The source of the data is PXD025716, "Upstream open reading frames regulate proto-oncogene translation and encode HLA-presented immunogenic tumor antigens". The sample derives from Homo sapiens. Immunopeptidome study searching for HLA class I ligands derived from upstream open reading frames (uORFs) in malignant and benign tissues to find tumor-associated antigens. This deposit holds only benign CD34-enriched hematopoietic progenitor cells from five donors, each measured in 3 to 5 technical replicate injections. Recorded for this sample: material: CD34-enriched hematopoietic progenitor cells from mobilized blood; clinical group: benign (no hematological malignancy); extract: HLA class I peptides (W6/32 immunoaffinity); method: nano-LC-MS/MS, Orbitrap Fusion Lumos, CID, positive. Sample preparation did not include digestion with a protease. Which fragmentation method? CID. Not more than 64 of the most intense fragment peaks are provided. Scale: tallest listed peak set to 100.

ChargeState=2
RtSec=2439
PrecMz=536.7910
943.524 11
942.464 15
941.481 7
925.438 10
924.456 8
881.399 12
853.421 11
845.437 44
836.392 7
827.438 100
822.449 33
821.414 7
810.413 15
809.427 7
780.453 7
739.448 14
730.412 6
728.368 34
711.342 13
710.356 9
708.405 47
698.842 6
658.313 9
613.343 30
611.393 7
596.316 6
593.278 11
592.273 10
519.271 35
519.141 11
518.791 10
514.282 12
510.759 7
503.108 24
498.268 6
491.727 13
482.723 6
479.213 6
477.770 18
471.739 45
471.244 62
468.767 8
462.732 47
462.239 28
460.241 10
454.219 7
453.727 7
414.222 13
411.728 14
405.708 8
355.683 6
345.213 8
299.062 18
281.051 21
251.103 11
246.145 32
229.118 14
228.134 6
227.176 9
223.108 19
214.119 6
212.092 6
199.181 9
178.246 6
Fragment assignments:
246.145,y2
345.213,y3
460.241,y4
613.343,b5
728.368,b6
827.438,b7
414.222,b7^2+
941.481,b8
471.244,b8^2+
228.134,y2-H2O
229.118,y2-NH3
596.316,b5-NH3
710.356,b6-H2O
711.342,b6-NH3
355.683,b6-H2O^2+
809.427,b7-H2O
810.413,b7-NH3
405.708,b7-NH3^2+
924.456,b8-NH3
462.239,b8-H2O^2+
462.732,b8-NH3^2+
214.119,int. VN
Assignment: QRTNLDVNL
Assignment confidence: 99%
Chemical formula: C44H77N15O16
Explained intensity: 44%
Protein's organism: Homo sapiens
Residues whose order the peaks leave open: Q1-L5